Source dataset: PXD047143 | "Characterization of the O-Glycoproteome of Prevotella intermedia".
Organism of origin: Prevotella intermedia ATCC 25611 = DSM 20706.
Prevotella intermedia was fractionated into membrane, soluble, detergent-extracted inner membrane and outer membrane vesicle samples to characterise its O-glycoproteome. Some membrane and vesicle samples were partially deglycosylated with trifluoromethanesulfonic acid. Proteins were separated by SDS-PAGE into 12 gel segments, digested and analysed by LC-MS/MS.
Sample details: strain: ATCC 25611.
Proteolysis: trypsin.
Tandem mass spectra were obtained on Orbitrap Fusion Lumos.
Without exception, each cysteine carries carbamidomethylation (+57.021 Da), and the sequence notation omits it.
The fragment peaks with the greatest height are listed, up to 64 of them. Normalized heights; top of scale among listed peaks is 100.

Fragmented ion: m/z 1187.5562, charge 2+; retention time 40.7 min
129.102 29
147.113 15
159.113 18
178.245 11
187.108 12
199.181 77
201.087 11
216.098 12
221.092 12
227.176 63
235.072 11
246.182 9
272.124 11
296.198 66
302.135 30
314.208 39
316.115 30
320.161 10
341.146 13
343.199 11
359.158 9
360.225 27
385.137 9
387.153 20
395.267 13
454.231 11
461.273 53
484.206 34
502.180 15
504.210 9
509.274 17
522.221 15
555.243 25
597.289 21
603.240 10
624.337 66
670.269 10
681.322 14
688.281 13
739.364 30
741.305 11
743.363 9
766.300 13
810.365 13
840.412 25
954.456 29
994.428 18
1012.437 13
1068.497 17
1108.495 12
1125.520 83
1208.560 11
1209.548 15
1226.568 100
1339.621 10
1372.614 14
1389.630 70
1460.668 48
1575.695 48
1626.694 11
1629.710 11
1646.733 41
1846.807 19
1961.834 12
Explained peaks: 147.113: y1 +K | 246.182: y2 +V | 360.225: y3 +N | 461.273: y4 +T | 624.337: y5 +Y | 739.364: y6 +D | 840.412: y7 +T | 954.456: y8 +N | 1068.497: y9 +N | 1125.520: y10 +G | 1226.568: y11 +T | 1389.630: y12 +Y | 1460.668: y13 +A | 1575.695: y14 +D | 1646.733: y15 +A | 1846.807: y17 +GE[Methyl] | 1961.834: y18 +D | 227.176: b2 +LI | 314.208: b3 +S | 129.102: y1-18 | 343.199: y3-17 | 1108.495: y10-17 | 1208.560: y11-18 | 1209.548: y11-17 | 1372.614: y12-17 | 1629.710: y15-17 | 296.198: b3-18 | 395.267: b4-18 | 199.181: a2 | 159.113: int(SV-28) | 187.108: int(SV) | 201.087: int(GE[Methyl]) | 216.098: int(NT) | 272.124: int(VDG) | 302.135: int(SVD) | 316.115: int(DGE[Methyl]) | 359.158: int(SVDG) | 387.153: int(DGE[Methyl]A)
ID: LISVDGE[Methyl]ADAYTGNNTDYTNVK [high]
Mods: methylation on E7
Theoretical neutral mass: 2373.0972 Da
Precursor mass error: +0.3 ppm
Share of listed intensity explained: 77%
Backbone bonds with an ion: 19 of 21
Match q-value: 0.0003
Measured neutral mass: 2373.098 Da